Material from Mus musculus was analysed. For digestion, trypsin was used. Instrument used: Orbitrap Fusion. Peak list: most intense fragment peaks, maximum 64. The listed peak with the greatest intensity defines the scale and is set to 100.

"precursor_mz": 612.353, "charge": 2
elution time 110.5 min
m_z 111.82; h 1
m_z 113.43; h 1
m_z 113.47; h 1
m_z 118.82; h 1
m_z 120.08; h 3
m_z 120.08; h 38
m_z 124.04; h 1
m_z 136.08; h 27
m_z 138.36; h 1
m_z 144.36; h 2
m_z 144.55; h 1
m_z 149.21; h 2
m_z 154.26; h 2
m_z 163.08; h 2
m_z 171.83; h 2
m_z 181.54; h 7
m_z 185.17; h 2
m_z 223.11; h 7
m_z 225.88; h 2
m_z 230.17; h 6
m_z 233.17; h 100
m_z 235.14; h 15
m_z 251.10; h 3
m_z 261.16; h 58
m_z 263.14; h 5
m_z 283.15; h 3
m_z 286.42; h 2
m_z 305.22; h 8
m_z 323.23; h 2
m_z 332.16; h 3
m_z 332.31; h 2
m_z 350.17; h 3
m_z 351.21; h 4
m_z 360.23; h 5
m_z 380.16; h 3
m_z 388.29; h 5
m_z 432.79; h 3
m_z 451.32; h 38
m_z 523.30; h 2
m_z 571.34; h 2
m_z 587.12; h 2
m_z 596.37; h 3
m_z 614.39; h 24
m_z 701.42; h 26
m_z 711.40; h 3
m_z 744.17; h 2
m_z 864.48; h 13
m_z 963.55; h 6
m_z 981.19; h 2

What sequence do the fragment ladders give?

The precursor is at m/z 612.353, its charge is 2+, and its neutral mass is 1222.691 Da.

Stepping through the y ions from the C-terminus, beginning from water plus a proton (19.018):
y1 451.32: +432.30 = K(+304.21)
y2 614.39: +163.07 = Y
y3 701.42: +87.03 = S
y4 864.48: +163.06 = Y
y5 963.55: +99.07 = V
Subtract the last y ion from the whole peptide (MH+): 260.15 = a gap, perhaps F + L/I

b series, N-terminal end first, starting from the mass of a proton (1.007):
b2 261.16: +260.15 = a gap, perhaps F + L/I
b3 360.23: +99.07 = V
b4 523.30: +163.07 = Y
Gap from the last b ion to MH+ - H2O: 682.39 = an unread stretch

These steps get as far as [260.15 Da]VYSYK[+304.2071], leaving the gaps open.

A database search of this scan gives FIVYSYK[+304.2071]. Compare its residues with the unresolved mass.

The gap of 260.15 is FI, calculated 260.152.
The whole peptide comes to 1222.692 Da, against 1222.691 measured.

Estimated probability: 0.98
Identified fragments: 233.17 (a2), 261.16 (b2), 120.08 (Imm-F), 451.32 (y1), 136.08 (Imm-Y), 701.42 (y3), 614.39 (y2), 235.14 (int(VY-CO)), 864.48 (y4), 305.22 (intact tag), 223.11 (int(YS-CO)), 963.55 (y5), 360.23 (b3), 263.14 (int(VY)), 332.16 (int(VYS-H2O)), 251.10 (int(YS)), 596.37 (y2-H2O), 350.17 (int(VYS)), 523.30 (b4)